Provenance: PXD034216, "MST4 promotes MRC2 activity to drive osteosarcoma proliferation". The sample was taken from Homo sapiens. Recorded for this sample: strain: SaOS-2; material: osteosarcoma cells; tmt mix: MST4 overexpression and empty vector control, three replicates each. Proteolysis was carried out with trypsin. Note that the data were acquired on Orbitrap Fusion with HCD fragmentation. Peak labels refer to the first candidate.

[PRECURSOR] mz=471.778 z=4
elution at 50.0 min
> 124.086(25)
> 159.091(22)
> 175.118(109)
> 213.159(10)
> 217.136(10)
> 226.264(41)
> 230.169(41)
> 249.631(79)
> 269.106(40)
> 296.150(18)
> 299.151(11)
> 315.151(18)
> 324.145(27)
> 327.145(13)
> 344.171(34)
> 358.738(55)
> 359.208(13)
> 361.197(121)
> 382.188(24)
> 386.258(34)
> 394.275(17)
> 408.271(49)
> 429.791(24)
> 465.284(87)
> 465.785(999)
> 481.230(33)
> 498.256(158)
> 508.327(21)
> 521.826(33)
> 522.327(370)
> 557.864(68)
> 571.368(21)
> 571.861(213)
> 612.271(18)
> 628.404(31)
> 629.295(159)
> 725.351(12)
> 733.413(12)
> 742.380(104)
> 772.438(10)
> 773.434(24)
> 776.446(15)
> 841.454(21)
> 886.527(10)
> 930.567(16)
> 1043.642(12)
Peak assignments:
ion	m/z
Imm-W	159.09
y1	175.12
internal LV	213.16
cleaved tag	230.17
y3 2+	249.63
internal MH	269.11
internal HW-CO	296.15
y4 2+	315.15
internal HW	324.15
y2-NH3	344.17
b2 2+	358.74
b1	359.21
y2	361.20
internal LMH	382.19
b3 2+	408.27
b4 2+	465.79
y3-NH3	481.23
y3	498.26
b5 2+	522.33
b6 2+	571.86
y4-NH3	612.27
b7 2+	628.40
y4	629.30
y5-NH3	725.35
y5	742.38
y6	841.45
b4	930.57
b5	1043.64
Possible peptides:
1. [TMT6plex]-EK[TMT6plex]VDLVLMHWR (high, 99%)
Explained intensity: 86%; Cleavages seen: 10 of 10; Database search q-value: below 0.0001; Protein: DnaJ homolog subfamily C member 13 (DNAJC13, O75165); Location: 717-727